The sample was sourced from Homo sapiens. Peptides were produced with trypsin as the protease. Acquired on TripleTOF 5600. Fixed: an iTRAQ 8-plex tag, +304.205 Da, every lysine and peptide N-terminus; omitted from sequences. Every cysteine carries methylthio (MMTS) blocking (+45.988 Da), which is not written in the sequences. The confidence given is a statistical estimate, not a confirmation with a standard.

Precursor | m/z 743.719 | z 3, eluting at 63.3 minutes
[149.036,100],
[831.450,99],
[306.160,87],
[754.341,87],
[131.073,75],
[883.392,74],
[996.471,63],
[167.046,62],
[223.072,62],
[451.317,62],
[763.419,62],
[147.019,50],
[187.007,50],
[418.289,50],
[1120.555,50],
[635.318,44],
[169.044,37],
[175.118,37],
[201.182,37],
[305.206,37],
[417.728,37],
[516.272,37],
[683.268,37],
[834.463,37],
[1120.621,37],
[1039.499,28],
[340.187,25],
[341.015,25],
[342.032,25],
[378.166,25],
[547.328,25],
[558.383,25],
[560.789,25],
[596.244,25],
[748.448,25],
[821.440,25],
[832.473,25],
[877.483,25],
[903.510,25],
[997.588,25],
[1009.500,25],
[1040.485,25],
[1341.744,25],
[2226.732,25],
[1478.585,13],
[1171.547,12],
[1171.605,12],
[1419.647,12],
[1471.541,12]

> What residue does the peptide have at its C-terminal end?
Arginine (R)

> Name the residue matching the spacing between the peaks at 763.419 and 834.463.
The residue matching the gap of 71.044 is alanine (A), residue mass 71.037.

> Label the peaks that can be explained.
y(1) +R 175.118, y(2) +M 306.160, y(6) 754.341, y(7) +E 883.392, y(8) +I 996.471, b(1) +L 418.289, b(4) +SEE 763.419, b(5) +A 834.463, int YVD 378.166

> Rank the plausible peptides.
LSEEASQALIEAYVDMR (99%)